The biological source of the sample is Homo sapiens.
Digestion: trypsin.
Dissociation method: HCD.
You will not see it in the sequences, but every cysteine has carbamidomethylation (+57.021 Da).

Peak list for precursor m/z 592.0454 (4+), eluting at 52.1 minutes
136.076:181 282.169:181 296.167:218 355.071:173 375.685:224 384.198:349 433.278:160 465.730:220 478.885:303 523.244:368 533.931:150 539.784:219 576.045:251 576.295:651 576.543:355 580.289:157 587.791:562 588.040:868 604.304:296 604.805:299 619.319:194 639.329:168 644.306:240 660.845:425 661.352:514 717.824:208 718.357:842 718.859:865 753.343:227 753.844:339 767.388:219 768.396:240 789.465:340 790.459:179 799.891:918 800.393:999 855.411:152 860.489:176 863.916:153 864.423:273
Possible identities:
1. KHELMQYDLEM[+15.9949]AAQDLASKK | 90%
Modified residues: oxidation on M11 | Chemical formula: C101H165N27O34S2 | Monoisotopic mass: 2364.1454 Da | Intensity explained: 87% | Bond coverage: 9 of 19 | Neutral mass: 2364.152 Da | Order not fixed by the main ion series: K1-M5, A13-L16, A17-K20
Peaks accounted for:
136.076:181 [imm(Y)] 282.169:181 [n/a] 296.167:218 [n/a] 355.071:173 [n/a] 375.685:224 [b6-NH3++] 384.198:349 [b6++] 433.278:160 [y4] 465.730:220 [b7++] 478.885:303 [b11+++] 523.244:368 [b8++] 533.931:150 [n/a] 539.784:219 [y10++] 576.045:251 [precursor-CH4SO++++] 576.295:651 [precursor-CH4SO++++ isotope] 576.543:355 [precursor-CH4SO++++ 2nd isotope] 580.289:157 [n/a] 587.791:562 [precursor-NH3++++] 588.040:868 [precursor-NH3++++ isotope] 604.304:296 [y11++] 604.805:299 [y11++ isotope] 619.319:194 [n/a] 639.329:168 [b5] 644.306:240 [b10++] 660.845:425 [y12++] 661.352:514 [y12++ isotope] 717.824:208 [b11++] 718.357:842 [y13++] 718.859:865 [y13++ isotope] 753.343:227 [b12++] 753.844:339 [b12++ isotope] 767.388:219 [b6] 768.396:240 [n/a] 789.465:340 [n/a] 790.459:179 [n/a] 799.891:918 [y14++] 800.393:999 [y14++ isotope] 855.411:152 [y15-NH3++] 860.489:176 [y8] 863.916:153 [y15++] 864.423:273 [y15++ isotope]